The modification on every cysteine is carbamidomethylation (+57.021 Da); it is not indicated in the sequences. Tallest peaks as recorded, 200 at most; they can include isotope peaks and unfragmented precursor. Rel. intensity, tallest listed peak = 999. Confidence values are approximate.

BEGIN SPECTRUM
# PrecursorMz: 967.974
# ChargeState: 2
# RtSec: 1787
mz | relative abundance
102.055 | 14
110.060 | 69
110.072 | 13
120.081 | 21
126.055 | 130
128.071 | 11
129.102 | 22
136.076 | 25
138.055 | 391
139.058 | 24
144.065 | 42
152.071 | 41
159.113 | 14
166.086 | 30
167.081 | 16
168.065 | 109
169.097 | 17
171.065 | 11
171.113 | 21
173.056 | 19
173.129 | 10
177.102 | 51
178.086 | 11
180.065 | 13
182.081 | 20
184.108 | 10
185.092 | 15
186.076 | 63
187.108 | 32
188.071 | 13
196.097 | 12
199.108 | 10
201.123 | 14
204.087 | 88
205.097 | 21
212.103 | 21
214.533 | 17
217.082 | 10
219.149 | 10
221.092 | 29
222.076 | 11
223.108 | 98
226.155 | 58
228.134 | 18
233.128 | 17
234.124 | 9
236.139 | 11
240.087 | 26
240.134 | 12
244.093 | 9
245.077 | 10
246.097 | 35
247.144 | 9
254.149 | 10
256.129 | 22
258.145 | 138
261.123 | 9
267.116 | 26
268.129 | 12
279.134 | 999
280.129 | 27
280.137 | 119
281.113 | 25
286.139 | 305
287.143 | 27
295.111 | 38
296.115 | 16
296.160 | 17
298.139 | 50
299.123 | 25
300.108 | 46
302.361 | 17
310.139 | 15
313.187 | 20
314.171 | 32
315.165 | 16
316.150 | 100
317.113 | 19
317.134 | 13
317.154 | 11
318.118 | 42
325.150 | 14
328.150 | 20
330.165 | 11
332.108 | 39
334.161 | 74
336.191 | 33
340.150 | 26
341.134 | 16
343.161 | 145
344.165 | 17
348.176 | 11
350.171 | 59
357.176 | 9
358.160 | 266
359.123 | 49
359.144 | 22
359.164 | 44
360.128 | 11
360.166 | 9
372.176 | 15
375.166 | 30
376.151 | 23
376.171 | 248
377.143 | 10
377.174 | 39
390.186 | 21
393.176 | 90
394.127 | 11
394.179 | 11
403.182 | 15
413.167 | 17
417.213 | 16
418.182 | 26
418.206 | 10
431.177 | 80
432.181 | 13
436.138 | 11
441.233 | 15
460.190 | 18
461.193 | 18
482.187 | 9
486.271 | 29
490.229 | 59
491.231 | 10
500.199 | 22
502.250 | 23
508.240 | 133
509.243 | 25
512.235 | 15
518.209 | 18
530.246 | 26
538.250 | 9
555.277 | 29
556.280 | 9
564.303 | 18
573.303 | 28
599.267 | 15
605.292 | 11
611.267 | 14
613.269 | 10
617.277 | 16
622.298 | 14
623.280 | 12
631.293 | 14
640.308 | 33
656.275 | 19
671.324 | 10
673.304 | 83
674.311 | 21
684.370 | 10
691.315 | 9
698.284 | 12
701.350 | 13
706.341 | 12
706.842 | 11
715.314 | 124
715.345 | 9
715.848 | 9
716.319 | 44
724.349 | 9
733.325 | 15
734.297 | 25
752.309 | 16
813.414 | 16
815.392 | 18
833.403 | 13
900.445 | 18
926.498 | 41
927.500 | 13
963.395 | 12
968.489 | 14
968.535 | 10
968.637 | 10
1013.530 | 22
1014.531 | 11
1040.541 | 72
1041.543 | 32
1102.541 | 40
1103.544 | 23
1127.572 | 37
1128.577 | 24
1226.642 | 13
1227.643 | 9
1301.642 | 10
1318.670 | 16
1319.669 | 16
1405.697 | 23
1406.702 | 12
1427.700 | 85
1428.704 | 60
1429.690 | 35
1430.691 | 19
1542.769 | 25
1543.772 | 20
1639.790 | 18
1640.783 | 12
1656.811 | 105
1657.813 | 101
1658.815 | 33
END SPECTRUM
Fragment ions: 102.055 is immonium E; 136.076 is immonium Y; 159.113 is a2; 169.097 is b2-H2O; 182.081 is y1; 187.108 is b2; 261.123 is y2-H2O; 279.134 is y2; 280.137 is y2 iso1; 298.139 is b3-H2O; 310.139 is internal-PTE-H2O; 313.187 is internal-SPK; 316.150 is b3; 317.154 is b3 iso1; 328.150 is internal-PTE; 332.108 is internal-SED; 357.176 is internal-ELN; 375.166 is y3-H2O; 376.151 is y3-NH3; 393.176 is y3; 394.179 is y3 iso1; 403.182 is a4; 413.167 is b4-H2O; 431.177 is b4; 432.181 is b4 iso1; 441.233 is internal-PTEL; 486.271 is internal-PKPY; 502.250 is a5; 512.235 is b5-H2O; 530.246 is b5; 555.277 is internal-PTELN; 556.280 is internal-PTELN iso1; 599.267 is b6-H2O; 617.277 is b6; 684.370 is internal-PKPYPT; 701.350 is internal-PYPTEL; 706.341 is b13-H2O^2; 706.842 is b13-H2O^2 iso1; 715.345 is b13^2; 715.848 is b13^2 iso1; 815.392 is y7-H2O; 833.403 is y7; 1102.541 is b10; 1103.544 is b10 iso1; 1301.642 is y11-NH3; 1318.670 is y11; 1319.669 is y11 iso1; 1405.697 is y12; 1406.702 is y12 iso1; 1429.690 is b13; 1430.691 is b13 iso1; 1542.769 is b14; 1543.772 is b14 iso1; 1639.790 is b15-NH3; 1640.783 is b15-NH3 iso1; 1656.811 is b15; 1657.813 is b15 iso1; 1658.815 is b15 iso2
Assignment: VSEDVSPKPYPTELNPY
Reliability: 99%
Modifications: none | Formula: C88H131N19O30 | Bond coverage: 10 of 16 | Neutral mass: 1933.933 Da

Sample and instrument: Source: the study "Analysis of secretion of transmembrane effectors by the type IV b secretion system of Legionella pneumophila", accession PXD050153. The sample derives from Legionella pneumophila. Proteins were proteolysed with trypsin. Spectra from Q Exactive, fragmentation method HCD.